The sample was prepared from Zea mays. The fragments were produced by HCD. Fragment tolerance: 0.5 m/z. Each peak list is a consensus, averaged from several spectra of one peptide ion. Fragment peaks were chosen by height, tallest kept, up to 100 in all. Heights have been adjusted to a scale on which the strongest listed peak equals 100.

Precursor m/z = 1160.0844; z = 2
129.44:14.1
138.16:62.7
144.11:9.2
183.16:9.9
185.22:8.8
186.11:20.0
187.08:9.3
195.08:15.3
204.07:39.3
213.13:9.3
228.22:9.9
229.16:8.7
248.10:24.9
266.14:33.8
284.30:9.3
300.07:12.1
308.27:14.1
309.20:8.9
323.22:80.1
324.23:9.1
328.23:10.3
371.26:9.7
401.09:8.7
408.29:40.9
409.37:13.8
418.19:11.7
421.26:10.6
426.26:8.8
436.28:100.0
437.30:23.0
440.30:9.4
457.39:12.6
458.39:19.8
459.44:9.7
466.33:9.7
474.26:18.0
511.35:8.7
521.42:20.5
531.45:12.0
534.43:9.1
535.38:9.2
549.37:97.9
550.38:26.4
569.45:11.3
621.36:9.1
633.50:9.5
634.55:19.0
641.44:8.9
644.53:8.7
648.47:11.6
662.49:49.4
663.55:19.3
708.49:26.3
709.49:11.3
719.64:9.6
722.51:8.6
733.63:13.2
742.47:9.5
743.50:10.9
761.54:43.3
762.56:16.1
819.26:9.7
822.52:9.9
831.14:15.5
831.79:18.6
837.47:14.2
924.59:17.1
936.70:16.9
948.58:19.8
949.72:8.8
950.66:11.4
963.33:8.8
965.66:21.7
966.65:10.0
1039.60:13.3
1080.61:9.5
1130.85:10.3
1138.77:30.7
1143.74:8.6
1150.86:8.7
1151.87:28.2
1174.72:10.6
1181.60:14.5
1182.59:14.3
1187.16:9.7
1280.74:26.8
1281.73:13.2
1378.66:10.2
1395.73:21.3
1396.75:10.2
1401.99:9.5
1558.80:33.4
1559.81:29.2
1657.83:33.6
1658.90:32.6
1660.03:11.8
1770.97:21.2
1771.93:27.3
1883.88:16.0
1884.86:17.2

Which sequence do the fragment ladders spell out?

The neutral mass of the precursor (m/z 1160.0844, 2+) is 2318.154 Da.

The y ladder begins at 19.018 (water plus a proton) and is read from the C-terminus:
y(n) 474.26: +455.24 = unidentified residues
y(n) 621.36: +147.10 = F
y(n) 708.49: +87.13 = S
y(n) 837.47: +128.98 = E
y(n) 965.66: +128.19 = K/Q
y(n) 1080.61: +114.95 = D
y(n) 1181.60: +100.99 = T
y(n) 1280.74: +99.14 = V
y(n) 1395.73: +114.99 = D
y(n) 1558.80: +163.07 = Y
y(n) 1657.83: +99.03 = V
y(n) 1770.97: +113.14 = L/I
y(n) 1883.88: +112.91 = L/I
Difference between MH+ and the last y ion: 435.28 = unidentified residues

b series, read from the N-terminus, beginning at a proton (1.007):
b(n) 266.14: +265.13 = possibly H + K/Q
b(n) 323.22: +57.08 = G
b(n) 436.28: +113.06 = L/I
b(n) 549.37: +113.09 = L/I
b(n) 662.49: +113.12 = L/I
b(n) 761.54: +99.05 = V
b(n) 924.59: +163.05 = Y
b(n) 1039.60: +115.01 = D
b(n) 1138.77: +99.17 = V

Partial sequence: <265.13>GLLLVYDVTD(K/Q)ESF<455.24>. Leu and Ile weigh the same, so both are written L.

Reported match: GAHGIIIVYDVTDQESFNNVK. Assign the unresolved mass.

265.13 Da is GAH, whose residues add up to 265.117.
455.24 Da is NNVK, whose residues add up to 455.249.
The peptide's calculated mass is 2318.154 Da.

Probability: 99%
Annotation:
y2-H2O 228.22
b3-H2O 248.10
b3 266.14
b4 323.22
a5 408.29
b5 436.28
b5 M+1 437.30
y4 474.26
a6 521.42
b6-H2O 531.45
b6 549.37
b6 M+1 550.38
y5 621.36
a7 634.55
b7-H2O 644.53
b7 662.49
b7 M+1 663.55
y6 708.49
y6 M+1 709.49
b8-H2O 743.50
b8 761.54
b8 M+1 762.56
y7 837.47
b9 924.59
y8 965.66
y8 M+1 966.65
b10 1039.60
y9 1080.61
b11 1138.77
y10 1181.60
y11 1280.74
y11 M+1 1281.73
y12-NH3 1378.66
y12 1395.73
y12 M+1 1396.75
y13 1558.80
y13 M+1 1559.81
y14 1657.83
y14 M+1 1658.90
y15 1770.97
y15 M+1 1771.93
y16 1883.88
y16 M+1 1884.86